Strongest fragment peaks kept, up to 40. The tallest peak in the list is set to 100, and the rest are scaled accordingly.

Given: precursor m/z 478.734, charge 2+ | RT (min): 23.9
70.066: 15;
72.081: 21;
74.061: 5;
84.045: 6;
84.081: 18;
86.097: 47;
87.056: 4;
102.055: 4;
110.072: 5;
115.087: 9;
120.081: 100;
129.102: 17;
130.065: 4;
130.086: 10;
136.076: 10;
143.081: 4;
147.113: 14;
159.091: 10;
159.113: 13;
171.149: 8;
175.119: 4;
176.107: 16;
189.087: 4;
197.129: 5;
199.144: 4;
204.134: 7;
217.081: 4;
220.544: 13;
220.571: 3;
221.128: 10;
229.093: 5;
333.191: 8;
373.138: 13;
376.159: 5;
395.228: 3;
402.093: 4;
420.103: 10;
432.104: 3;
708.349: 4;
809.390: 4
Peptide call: FTNNFWK, probability 0.95
Backbone bonds with an ion: 4 of 6 | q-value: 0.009 | Protein match: 60S ribosome subunit biogenesis protein NOP8 (NOP8, Q08287) | Position in protein: 185-191 | Taxon: Saccharomyces cerevisiae | Precursor neutral mass: 955.453 Da | Order taken from the database: N3-F5
Fragment assignments:
70.066: 15 (unknown);
72.081: 21 (unknown);
74.061: 5 (immonium T);
84.045: 6 (unknown);
84.081: 18 (immonium K-17);
86.097: 47 (unknown);
87.056: 4 (immonium N);
102.055: 4 (unknown);
110.072: 5 (unknown);
115.087: 9 (unknown);
120.081: 100 (immonium F);
129.102: 17 (y1-18);
130.065: 4 (unknown);
130.086: 10 (y1-17);
136.076: 10 (unknown);
143.081: 4 (unknown);
147.113: 14 (y1);
159.091: 10 (immonium W);
159.113: 13 (unknown);
171.149: 8 (unknown);
175.119: 4 (unknown);
176.107: 16 (unknown);
189.087: 4 (unknown);
197.129: 5 (unknown);
199.144: 4 (unknown);
204.134: 7 (unknown);
217.081: 4 (unknown);
220.544: 13 (unknown);
220.571: 3 (unknown);
221.128: 10 (a2);
229.093: 5 (unknown);
333.191: 8 (y2);
373.138: 13 (unknown);
376.159: 5 (internal NNF);
395.228: 3 (unknown);
402.093: 4 (unknown);
420.103: 10 (unknown);
432.104: 3 (unknown);
708.349: 4 (y5);
809.390: 4 (y6)

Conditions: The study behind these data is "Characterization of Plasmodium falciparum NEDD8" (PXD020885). The sample was prepared from Saccharomyces cerevisiae. Sample details: strain: BY4741; material: anti-HA immunoprecipitate of cell lysate; genotype: rub1 deletion expressing HA-tagged P. falciparum NEDD8; treatment: anti-HA immunoprecipitation; medium: YPD; extract: in-gel tryptic digest. For digestion, trypsin was used. MS2 spectra: HCD, acquired on Q Exactive HF.